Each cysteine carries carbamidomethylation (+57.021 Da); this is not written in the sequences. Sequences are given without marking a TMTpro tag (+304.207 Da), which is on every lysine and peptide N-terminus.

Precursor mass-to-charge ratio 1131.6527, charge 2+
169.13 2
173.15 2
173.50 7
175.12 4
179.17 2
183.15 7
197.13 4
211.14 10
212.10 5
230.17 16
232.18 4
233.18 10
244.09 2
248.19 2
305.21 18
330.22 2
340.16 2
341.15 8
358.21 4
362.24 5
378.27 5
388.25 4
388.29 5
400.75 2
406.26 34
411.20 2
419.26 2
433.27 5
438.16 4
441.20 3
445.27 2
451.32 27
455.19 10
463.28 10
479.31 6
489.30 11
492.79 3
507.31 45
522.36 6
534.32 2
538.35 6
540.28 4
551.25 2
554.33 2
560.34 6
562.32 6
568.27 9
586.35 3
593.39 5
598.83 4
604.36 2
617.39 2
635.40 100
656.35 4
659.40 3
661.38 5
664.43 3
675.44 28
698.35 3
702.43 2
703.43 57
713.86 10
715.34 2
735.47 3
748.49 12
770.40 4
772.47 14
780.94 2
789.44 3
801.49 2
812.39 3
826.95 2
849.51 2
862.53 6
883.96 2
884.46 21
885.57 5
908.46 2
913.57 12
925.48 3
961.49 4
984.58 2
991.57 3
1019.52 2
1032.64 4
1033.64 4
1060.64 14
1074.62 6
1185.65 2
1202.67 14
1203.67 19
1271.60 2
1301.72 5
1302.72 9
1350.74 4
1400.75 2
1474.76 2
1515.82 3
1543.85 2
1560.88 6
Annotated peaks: 451.32 y1, 538.35 y2, 635.40 y3, 748.49 y4, 862.53 y5, 991.57 y6, 1202.67 y8, 406.26 b1, 507.31 b2, 604.36 b3, 703.43 b4, 913.57 b6, 1060.64 b7, 617.39 y3-H2O, 1185.65 y8-NH3, 489.30 b2-H2O, 586.35 b3-H2O, 378.27 a1, 479.31 a2, 675.44 a4, 885.57 a6, 1032.64 a7, 169.13 int PV-CO, 183.15 int PL-CO, 197.13 int PV, 211.14 int PL, 212.10 int PN, 244.09 int NE, 341.15 int PNE, 358.21 int PLF, 455.19 int PNEN, 554.33 int PVPLF, 568.27 int PNENL, 698.35 int PLFPNE, 305.21 cleaved tag, 1033.64 a7 iso1, 1203.67 y8 iso1
Possible sequences: {"TTPVPLFPNENLPSK": "99%"}
Mods: only the fixed ones; Elemental formula: C92[13C]14H170N20[15N]4O29; Monoisotopic mass: 2261.2917 Da; Bonds covered: 12 of 14; Protein: La ribonucleoprotein domain family, member 6 (Predicted) (Larp6, A6J549); Observed mass: 2261.291 Da; Residues the ladder does not order: P5-L6, P8-N9

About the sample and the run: Species sampled: Rattus norvegicus. Proteins were subjected to digestion with trypsin. The instrument was Orbitrap Fusion, and the fragmentation method was HCD.